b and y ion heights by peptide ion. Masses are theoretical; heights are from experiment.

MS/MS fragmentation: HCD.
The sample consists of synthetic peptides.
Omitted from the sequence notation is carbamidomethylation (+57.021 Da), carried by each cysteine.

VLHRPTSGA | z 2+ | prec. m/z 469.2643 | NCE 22
```text
147.076		2 = y_2
213.160		11 = b_2
234.108		2 = y_3
350.219		8 = b_3
352.714		2 = b_6 2+
363.188		100 = y_7 2+
396.230		3 = b_7 2+
419.730		23 = y_8 2+
424.741		6 = b_8 2+
432.209		7 = y_5
506.320		6 = b_4
588.310		13 = y_6
704.420		1 = b_6
725.369		41 = y_7
791.452		1 = b_7
838.453		3 = y_8
848.474		1 = b_8
```

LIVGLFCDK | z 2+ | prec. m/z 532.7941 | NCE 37
```text
147.113		44 = y_1
227.175		80 = b_2
262.140		24 = y_2
422.170		73 = y_3
569.239		66 = y_4
682.323		17 = y_5
739.344		100 = y_6
838.413		91 = y_7
951.497		7 = y_8
```

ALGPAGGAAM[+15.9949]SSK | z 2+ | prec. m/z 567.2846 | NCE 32
```text
147.113		7 = y_1
185.128		19 = b_2
234.145		4 = y_2
242.150		12 = b_3
321.177		6 = y_3
339.203		3 = b_4
446.713		100 = y_10 2+
468.212		4 = y_4
475.224		72 = y_11 2+
531.766		5 = y_12 2+
539.249		12 = y_5
610.286		11 = y_6
667.308		20 = y_7
724.329		76 = y_8
795.367		46 = y_9
892.419		16 = y_10
949.441		34 = y_11
```

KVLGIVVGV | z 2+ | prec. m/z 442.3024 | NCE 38
```text
118.086		68 = y_1
175.108		100 = y_2
228.171		9 = b_2
274.176		9 = y_3
341.255		12 = b_3
398.276		14 = b_4
511.360		59 = b_5
610.429		53 = b_6
709.497		3 = b_7
766.519		2 = b_8
```

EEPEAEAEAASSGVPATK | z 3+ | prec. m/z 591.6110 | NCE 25
```text
147.113		6 = y_1
208.629		5 = y_4 2+
259.092		52 = b_2
330.190		5 = y_7 2+
373.706		18 = y_8 2+
409.224		6 = y_9 2+
416.250		50 = y_4
515.319		7 = y_5
544.783		3 = y_12 2+
556.225		8 = b_5
572.340		49 = y_6
659.372		59 = y_7
685.268		31 = b_6
746.404		100 = y_8
756.305		27 = b_7
757.870		57 = y_16 2+
817.441		37 = y_9
885.347		51 = b_8
888.479		18 = y_10
956.384		31 = b_9
1017.521		4 = y_11
1027.422		10 = b_10
```

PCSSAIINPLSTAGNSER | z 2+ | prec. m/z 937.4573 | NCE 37
```text
175.119		21 = y_1
258.091		57 = b_2
304.162		4 = y_2
345.123		34 = b_3
391.194		4 = y_3
432.155		16 = b_4
503.192		45 = b_5
505.237		3 = y_4
562.258		10 = y_5
616.276		25 = b_6
633.295		11 = y_6
729.360		4 = b_7
734.343		11 = y_7
821.375		21 = y_8
843.403		2 = b_8
934.459		8 = y_9
1031.512		100 = y_10
1145.555		65 = y_11
1241.620		2 = b_12
1258.639		56 = y_12
1371.723		22 = y_13
1442.760		10 = y_14
1529.792		7 = y_15
1616.824		12 = y_16
1776.854		2 = y_17
```

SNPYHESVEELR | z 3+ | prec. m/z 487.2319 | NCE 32
```text
175.119		18 = y_1
202.082		45 = b_2
288.203		41 = y_2
299.135		1 = b_3
323.182		1 = y_5 2+
417.246		25 = y_3
499.749		100 = y_8 2+
546.288		52 = y_4
581.280		26 = y_9 2+
629.807		59 = y_10 2+
645.357		16 = y_5
728.300		1 = b_6
732.389		50 = y_6
815.332		1 = b_7
861.431		66 = y_7
998.490		35 = y_8
1161.553		8 = y_9
```

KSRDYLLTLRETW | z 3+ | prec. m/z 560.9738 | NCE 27
```text
205.097		21 = y_1
244.135		6 = b_4 2+
306.145		5 = y_2
325.666		3 = b_5 2+
352.690		1 = y_5 2+
382.208		53 = b_6 2+
403.214		13 = y_6 2+
438.751		66 = b_7 2+
459.756		7 = y_7 2+
487.262		10 = b_4
489.274		16 = b_8 2+
545.816		3 = b_9 2+
591.289		17 = y_4
623.867		6 = b_10 2+
650.326		5 = b_5
688.388		9 = b_11 2+
704.373		33 = y_5
733.394		1 = y_11 2+
738.912		35 = b_12 2+
763.410		27 = b_6
776.910		22 = y_12 2+
805.420		100 = y_6
876.494		8 = b_7
918.504		34 = y_7
977.541		1 = b_8
1194.652		2 = y_9
```

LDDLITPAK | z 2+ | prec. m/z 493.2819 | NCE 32
```text
147.113		89 = y_1
218.150		12 = y_2
229.118		39 = b_2
315.203		100 = y_3
344.145		67 = b_3
416.250		46 = y_4
457.229		11 = b_4
529.334		34 = y_5
757.445		51 = y_7
872.472		54 = y_8
```

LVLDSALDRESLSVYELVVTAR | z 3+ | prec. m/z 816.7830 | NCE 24
```text
175.119		18 = y_1
213.160		76 = b_2
246.156		14 = y_2
326.244		10 = b_3
347.204		29 = y_3
441.271		12 = b_4
446.272		59 = y_4
545.341		49 = y_5
556.801		8 = b_10 2+
599.340		9 = b_6
600.317		13 = b_11 2+
658.425		44 = y_6
700.375		24 = b_13 2+
787.467		49 = y_7
811.449		65 = y_14 2+
831.441		14 = b_15 2+
895.962		26 = b_16 2+
925.505		27 = y_16 2+
950.531		90 = y_8
961.023		21 = y_17 2+
1004.539		22 = y_18 2+
1049.599		19 = y_9
1062.053		38 = y_19 2+
1118.595		100 = y_20 2+
1136.631		20 = y_10
1199.627		15 = b_11
```

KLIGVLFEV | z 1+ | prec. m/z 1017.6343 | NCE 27
```text
242.186		4 = b_2
355.270		17 = b_3
394.197		8 = y_3
412.292		5 = b_4
511.360		69 = b_5
624.444		95 = b_6
663.371		7 = y_6
771.513		86 = b_7
776.455		19 = y_7
889.539		9 = y_8
900.555		100 = b_8
```

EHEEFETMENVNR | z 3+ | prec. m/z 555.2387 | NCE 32
```text
175.119		14 = y_1
267.109		24 = b_2
289.162		23 = y_2
381.682		5 = y_6 2+
388.230		23 = y_3
396.151		18 = b_3
401.156		1 = b_6 2+
451.680		2 = b_7 2+
502.273		71 = y_4
517.200		1 = b_8 2+
525.194		26 = b_4
631.316		100 = y_5
672.262		27 = b_5
762.356		33 = y_6
801.305		24 = b_6
863.404		16 = y_7
902.353		19 = b_7
992.447		1 = y_8
1033.393		3 = b_8
1162.436		1 = b_9
```